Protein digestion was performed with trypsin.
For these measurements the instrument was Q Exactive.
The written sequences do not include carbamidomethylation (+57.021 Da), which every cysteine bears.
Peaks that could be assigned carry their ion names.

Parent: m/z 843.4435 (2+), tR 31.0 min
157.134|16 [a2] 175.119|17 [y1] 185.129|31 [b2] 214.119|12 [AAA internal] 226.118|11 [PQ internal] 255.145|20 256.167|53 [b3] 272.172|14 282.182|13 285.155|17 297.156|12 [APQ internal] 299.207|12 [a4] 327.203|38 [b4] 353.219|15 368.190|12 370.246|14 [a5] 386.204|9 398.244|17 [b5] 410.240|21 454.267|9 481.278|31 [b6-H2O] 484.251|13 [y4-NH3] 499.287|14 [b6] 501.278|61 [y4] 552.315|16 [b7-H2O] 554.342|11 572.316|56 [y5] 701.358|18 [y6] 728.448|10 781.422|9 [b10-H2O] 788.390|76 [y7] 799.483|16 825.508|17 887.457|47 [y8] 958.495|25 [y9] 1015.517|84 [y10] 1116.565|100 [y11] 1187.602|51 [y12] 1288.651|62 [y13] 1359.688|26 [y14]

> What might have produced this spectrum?
- ALAAATATGAVSEAPQTR: 0.99